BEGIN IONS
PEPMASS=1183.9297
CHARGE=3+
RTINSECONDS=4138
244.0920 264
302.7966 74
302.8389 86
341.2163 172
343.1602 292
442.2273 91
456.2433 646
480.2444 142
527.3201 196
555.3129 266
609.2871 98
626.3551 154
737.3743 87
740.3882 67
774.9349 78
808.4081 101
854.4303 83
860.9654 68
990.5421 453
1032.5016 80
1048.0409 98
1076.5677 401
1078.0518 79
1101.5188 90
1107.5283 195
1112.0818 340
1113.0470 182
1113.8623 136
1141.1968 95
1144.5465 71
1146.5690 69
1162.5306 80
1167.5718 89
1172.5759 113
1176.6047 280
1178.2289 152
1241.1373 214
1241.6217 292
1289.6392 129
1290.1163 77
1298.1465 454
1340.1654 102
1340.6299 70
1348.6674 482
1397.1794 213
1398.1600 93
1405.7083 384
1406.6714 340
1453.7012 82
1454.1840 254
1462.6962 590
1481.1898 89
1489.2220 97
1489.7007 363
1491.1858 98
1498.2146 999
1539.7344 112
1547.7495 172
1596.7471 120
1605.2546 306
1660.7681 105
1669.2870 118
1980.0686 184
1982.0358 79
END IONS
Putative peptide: LVQDVANNTNEEAGDGTTTATVLARSIAKEGFEK (confidence 99%)
Chemical formula: C149H245N43O57
Theoretical neutral mass: 3548.7594 Da
Error: +2.2 ppm
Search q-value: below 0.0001
Protein match: 60 kDa heat shock protein, mitochondrial (Hspd1, P63038)
Precursor neutral mass: 3548.767 Da
Peak labels: y4+ at 480.2444 | y5+ at 609.2871 | y6+ at 737.3743 | y7+ at 808.4081 | y14++ at 774.9349 | y19+ at 1980.0686 | y19++ at 990.5421 | y20++ at 1048.0409 | y21++ at 1076.5677 | y22++ at 1112.0818 | y23++ at 1176.6047 | y24++ at 1241.1373 | y25++ at 1298.1465 | y26++ at 1348.6674 | y27++ at 1405.7083 | y28++ at 1462.6962 | y29++ at 1498.2146 | y30++ at 1547.7495 | y31++ at 1605.2546 | y32++ at 1669.2870 | b3+ at 341.2163 | b4+ at 456.2433 | b5+ at 555.3129 | b6+ at 626.3551 | b7+ at 740.3882 | b8+ at 854.4303 | y25-NH3++ at 1289.6392 | y26-NH3++ at 1340.1654 | y27-NH3++ at 1397.1794 | y28-H2O++ at 1453.7012 | y28-NH3++ at 1454.1840 | y29-H2O++ at 1489.2220 | y29-NH3++ at 1489.7007 | y31-NH3++ at 1596.7471 | y32-NH3++ at 1660.7681 | a5+ at 527.3201 | p-NH3+++ at 1178.2289 | int QD at 244.0920 | int VQD at 343.1602 | int VQDV at 442.2273

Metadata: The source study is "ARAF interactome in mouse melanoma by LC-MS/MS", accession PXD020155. Sampled organism(s): Mus musculus. NP40 lysis; anti-ARAF immunoprecipitation with protein-A magnetic beads; on-bead trypsin/LysC digestion; C18 StageTip desalting; nanoLC on a 50 cm C18 column; Q Exactive HF-X, data-dependent top-20 HCD, label-free. Sample conditions: strain: NRAS-mutated mouse melanoma cells; material: cultured melanoma cells; medium: HAM F-12 with 10% fetal bovine serum; extract: anti-ARAF immunoprecipitation, on-bead tryptic digest. Digestion protease: trypsin. Fragmentation by HCD; spectra measured on Q Exactive HF-X.